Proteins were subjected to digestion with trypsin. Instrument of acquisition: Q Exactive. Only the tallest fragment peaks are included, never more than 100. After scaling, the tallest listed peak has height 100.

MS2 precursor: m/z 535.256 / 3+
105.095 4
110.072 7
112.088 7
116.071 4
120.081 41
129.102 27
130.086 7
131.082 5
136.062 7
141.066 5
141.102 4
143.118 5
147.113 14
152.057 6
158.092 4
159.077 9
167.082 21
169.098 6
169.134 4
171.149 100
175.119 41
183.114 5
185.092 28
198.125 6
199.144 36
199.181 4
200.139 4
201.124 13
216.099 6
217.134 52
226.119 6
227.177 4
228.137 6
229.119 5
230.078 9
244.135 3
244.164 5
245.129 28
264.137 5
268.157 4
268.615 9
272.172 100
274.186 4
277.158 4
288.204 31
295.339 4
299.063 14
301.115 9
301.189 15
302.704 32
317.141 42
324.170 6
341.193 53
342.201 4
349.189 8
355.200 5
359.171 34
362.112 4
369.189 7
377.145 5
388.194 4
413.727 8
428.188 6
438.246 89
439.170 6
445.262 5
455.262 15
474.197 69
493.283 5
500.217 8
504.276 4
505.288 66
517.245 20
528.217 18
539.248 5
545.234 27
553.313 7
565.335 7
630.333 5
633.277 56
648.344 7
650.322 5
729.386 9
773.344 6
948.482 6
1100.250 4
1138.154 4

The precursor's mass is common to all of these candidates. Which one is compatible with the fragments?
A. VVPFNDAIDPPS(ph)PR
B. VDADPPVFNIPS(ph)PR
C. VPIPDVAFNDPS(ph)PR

VVPFNDAIDPPS(ph)PR (A). How many b and y ions does each candidate match? 7 for A, 4 for B and 4 for C.

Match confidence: near certain
Ion assignments:
- 171.149: a_2+
- 272.172: y_2+
- 438.246: y_4-H3PO4+
- 474.197: internal-PFND
- 633.277: y_5+
- 341.193: y_3-H3PO4+
- 217.134: internal-PF-CO
- 317.141: y_5++
- 175.119: y_1+
- 120.081: imm(F)
- 199.144: b_2+
- 359.171: internal-PFN
- 245.129: internal-PF
- 545.234: internal-PFNDA
- 201.124: internal-ID-CO
- 230.078: internal-ND
- 301.115: internal-NDA
- 268.615: y_4++
- 112.088: imm(R-NH3)
- 439.170: y_3+
- 377.145: internal-FND
- 650.322: y_6-H3PO4+
- 229.119: internal-ID
- 362.112: internal-PPS(ph)
- 158.092: y_1-NH3+